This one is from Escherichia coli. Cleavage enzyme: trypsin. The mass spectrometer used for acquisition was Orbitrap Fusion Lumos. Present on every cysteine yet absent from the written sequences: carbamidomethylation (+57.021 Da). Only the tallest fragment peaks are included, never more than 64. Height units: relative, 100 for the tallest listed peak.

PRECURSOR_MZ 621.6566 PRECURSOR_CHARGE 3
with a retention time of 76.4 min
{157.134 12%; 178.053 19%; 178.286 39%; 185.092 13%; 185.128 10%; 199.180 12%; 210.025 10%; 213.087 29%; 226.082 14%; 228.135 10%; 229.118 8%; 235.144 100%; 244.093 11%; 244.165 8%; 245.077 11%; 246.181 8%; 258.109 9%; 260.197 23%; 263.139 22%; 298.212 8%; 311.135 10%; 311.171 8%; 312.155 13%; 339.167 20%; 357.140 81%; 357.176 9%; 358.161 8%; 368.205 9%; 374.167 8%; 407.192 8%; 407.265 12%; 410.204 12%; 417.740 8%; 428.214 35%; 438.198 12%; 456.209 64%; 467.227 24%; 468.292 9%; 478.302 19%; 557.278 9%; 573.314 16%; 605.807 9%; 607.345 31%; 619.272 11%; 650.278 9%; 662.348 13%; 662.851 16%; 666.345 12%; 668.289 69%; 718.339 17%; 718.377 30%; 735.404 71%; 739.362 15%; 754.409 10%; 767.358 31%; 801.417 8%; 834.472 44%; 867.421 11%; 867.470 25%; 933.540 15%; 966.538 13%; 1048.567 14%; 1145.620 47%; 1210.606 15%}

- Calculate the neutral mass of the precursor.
  1861.948 Da, from (m/z − 1.00728) × 3.

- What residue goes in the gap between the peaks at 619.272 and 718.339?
  The peaks are 99.067 apart, matching valine (V) with residue mass 99.068.

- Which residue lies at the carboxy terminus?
  Lysine, K.

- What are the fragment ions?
  260.197	y2
407.265	y3
478.302	y4
607.345	y5
735.404	y6
368.205	y6(2+)
834.472	y7
417.740	y7(2+)
933.540	y8
1048.567	y9
1145.620	y10
573.314	y10(2+)
263.139	b2
619.272	b6
718.339	b7
718.377	y6-NH3
235.144	a2
312.155	internal-DVP
339.167	internal-VQE-H2O
357.140	internal-PSGD
357.176	internal-VQE
428.214	internal-VQEA
456.209	internal-PSGDV

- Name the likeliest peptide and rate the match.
  YVPSGDVPDVVQEAFIK
ID confidence: 0.99

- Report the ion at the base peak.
  The signal at m/z 235.144 corresponds to a2, namely the first 2 residues (YV), charge 1+, minus CO.